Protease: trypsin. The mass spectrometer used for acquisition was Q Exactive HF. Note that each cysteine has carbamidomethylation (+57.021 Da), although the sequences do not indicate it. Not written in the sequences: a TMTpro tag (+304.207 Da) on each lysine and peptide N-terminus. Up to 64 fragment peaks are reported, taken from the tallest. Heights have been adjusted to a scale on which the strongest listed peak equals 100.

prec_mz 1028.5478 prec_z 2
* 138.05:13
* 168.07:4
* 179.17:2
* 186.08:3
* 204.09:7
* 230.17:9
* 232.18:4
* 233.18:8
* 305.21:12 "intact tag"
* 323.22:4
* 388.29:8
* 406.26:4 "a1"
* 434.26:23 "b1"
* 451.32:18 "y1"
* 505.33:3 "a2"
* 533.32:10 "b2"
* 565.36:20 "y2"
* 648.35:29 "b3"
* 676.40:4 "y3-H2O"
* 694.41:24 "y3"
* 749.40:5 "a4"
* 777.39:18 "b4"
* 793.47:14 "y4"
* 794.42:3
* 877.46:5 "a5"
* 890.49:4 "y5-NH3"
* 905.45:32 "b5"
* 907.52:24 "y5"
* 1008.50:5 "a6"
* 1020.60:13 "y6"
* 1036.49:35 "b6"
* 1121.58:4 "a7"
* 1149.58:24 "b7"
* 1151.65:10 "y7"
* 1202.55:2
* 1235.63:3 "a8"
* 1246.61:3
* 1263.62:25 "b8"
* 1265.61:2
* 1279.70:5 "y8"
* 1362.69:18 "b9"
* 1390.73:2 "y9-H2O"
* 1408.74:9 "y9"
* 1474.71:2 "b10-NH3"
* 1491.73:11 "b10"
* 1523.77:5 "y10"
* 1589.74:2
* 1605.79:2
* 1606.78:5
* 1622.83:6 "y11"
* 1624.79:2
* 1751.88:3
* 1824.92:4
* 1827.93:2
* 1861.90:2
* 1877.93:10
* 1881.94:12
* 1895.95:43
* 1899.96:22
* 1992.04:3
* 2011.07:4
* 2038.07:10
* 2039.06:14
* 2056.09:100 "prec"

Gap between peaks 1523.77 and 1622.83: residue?
The gap comes to 99.06. The residue that fits is valine (V), residue mass 99.07.

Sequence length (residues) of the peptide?
Length: 12 residues.

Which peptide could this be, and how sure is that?
EVDEQMLNVQ(deam)NK, confident, 99%

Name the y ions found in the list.
y1, y2, y3, y4, y5, y6, y7, y8, y9, y10 and y11.